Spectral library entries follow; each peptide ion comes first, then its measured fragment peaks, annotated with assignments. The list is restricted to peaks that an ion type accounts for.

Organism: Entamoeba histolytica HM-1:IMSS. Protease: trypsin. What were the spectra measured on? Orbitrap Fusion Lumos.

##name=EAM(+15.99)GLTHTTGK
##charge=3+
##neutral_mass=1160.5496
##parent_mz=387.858
644.336;0.716 [y6], 626.327;0.184 [y6-H2O],
543.288;0.349 [y5], 407.724;0.652 [y8++],
406.230;0.794 [y4], 398.720;0.399 [y8-H2O++],
330.111;0.545 [b3-H2O], 322.671;0.769 [y6++],
313.667;0.275 [y6-H2O++], 305.182;0.426 [y3],
272.147;0.313 [y5++], 239.113;0.257 [int(TH)],
204.134;0.481 [y2], 183.076;0.329 [b2-H2O],
173.092;0.361 [a2], 171.112;0.251 [int(GL)],
147.113;0.419 [y1], 143.118;0.823 [int(GL-CO)],
130.086;0.438 [y1-NH3], 129.102;1.000 [y1-H2O]
Confidence in the match: 99%

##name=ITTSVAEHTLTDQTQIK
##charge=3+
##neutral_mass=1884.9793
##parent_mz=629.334
1384.707;0.166 [y12], 1313.670;0.154 [y11],
1184.629;0.313 [y10], 1047.566;0.556 [y9],
946.520;0.362 [y8], 886.954;0.464 [y16++],
877.951;0.113 [y16-H2O++], 836.431;0.515 [y15++],
833.436;0.388 [y7], 827.428;0.189 [y15-H2O++],
785.907;0.292 [y14++], 776.904;0.122 [y14-H2O++],
742.390;0.156 [y13++], 732.388;0.178 [y6],
692.857;0.246 [y12++], 617.363;0.212 [y5],
592.818;0.265 [y10++], 583.816;0.130 [y10-H2O++],
489.304;0.123 [y4], 298.176;0.114 [b3-H2O],
260.197;0.285 [y2], 215.139;0.562 [b2],
197.129;0.290 [b2-H2O], 189.087;0.126 [int(TS)],
187.144;1.000 [a2]
Confidence in the match: 99%